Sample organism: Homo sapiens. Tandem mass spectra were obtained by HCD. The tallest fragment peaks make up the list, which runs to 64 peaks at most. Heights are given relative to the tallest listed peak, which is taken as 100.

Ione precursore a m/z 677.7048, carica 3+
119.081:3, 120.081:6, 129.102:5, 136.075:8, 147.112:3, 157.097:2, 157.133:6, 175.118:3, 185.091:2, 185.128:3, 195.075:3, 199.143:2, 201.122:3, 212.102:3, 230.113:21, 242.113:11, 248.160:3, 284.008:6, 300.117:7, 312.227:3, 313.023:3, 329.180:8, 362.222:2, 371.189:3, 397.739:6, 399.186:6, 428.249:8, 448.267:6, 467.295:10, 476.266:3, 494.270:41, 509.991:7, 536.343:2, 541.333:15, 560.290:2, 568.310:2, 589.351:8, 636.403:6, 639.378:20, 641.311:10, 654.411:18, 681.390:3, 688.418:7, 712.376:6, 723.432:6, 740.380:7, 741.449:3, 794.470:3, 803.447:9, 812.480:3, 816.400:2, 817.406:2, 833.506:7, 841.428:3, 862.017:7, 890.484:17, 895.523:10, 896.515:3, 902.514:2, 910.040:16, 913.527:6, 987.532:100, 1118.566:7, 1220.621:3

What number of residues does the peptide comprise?
It contains 19 residues.

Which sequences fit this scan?
TQVVLLSATMPSDVLEVTK, near certain

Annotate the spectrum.
129.102 → y(1)-H2O
147.112 → y(1)
157.097 → internal-PS-CO
185.091 → internal-PS
199.143 → internal-VV
201.122 → internal-LS
212.102 → b(2)-H2O
230.113 → b(2)
248.160 → y(2)
300.117 → internal-PSD
312.227 → internal-VVL
329.180 → b(3)
399.186 → internal-PSDV
428.249 → b(4)
476.266 → y(4)
494.270 → y(9)(2+)
541.333 → b(5)
568.310 → y(16)(3+)
589.351 → y(5)
636.403 → b(6)-H2O
641.311 → internal-PSDVLE
654.411 → b(6)
688.418 → y(6)
723.432 → b(7)-H2O
741.449 → b(7)
794.470 → b(8)-H2O
803.447 → y(7)
812.480 → b(8)
890.484 → y(8)
895.523 → b(9)-H2O
896.515 → b(9)-NH3
913.527 → b(9)
987.532 → y(9)
1118.566 → y(10)